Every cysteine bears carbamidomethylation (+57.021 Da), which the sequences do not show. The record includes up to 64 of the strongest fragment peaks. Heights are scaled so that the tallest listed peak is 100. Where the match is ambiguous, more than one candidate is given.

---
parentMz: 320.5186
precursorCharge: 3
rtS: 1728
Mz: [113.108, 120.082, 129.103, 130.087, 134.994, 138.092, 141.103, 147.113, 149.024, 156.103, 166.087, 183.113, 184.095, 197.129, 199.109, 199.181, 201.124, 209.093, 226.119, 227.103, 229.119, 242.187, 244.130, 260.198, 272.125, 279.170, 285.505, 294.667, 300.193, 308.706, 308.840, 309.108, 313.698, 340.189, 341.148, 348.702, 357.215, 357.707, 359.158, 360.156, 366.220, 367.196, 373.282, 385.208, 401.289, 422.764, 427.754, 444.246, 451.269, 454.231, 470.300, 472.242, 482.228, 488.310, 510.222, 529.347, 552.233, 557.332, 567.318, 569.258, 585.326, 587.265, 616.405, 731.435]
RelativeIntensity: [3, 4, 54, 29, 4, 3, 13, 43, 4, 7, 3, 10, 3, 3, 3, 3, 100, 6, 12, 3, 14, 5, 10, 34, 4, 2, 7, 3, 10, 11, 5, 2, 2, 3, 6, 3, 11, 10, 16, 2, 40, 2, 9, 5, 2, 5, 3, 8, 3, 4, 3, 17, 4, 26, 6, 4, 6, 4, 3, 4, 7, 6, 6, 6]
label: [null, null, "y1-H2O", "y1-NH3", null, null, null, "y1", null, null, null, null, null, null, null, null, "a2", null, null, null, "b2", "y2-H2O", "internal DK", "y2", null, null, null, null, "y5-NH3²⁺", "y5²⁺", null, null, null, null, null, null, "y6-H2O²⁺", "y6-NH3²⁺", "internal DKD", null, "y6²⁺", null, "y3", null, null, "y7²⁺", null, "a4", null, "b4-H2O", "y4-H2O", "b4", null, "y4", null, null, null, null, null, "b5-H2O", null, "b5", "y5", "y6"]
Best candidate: N(deam)LDKDILK (strong, 90%); or DLKDDLIK (very weak, 5%)
More than one peptide fits the precursor and some of the fragments.
Modified residues: deamidation on N1 | Precursor mass error: +0.5 ppm | Bond coverage: 7 of 7 | Order taken from the database: none

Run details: Sample organism: Homo sapiens. Protease: trypsin. Fragmentation by HCD.